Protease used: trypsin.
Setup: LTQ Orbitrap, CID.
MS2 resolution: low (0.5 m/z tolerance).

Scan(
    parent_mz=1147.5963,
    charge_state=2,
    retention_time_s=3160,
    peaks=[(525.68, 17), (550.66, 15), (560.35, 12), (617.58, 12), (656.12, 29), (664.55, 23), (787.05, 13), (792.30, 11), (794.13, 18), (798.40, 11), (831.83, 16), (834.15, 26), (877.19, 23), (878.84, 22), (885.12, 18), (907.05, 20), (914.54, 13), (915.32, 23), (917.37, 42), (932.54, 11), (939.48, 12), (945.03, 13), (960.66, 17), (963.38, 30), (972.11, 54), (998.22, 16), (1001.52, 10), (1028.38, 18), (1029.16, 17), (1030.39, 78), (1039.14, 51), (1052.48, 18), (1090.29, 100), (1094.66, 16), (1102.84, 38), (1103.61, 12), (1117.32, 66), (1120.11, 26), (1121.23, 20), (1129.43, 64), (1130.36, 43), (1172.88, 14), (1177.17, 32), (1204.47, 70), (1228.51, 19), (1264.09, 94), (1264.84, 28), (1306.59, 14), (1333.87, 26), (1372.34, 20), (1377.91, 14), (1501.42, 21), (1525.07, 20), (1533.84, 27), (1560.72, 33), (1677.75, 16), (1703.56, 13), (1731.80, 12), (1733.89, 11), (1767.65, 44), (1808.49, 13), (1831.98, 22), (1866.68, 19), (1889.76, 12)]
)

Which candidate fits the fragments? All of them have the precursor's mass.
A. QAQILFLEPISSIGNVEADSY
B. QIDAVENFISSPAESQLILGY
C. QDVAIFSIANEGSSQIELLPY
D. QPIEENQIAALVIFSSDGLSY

Best fit: B

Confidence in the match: high, 90%
Fragment matches:
1090.29 → y10
1177.17 → y11
1767.65 → y16
1866.68 → y17
656.12 → b6
917.37 → b8
1030.39 → b9
1117.32 → b10
1204.47 → b11
1372.34 → b13
1501.42 → b14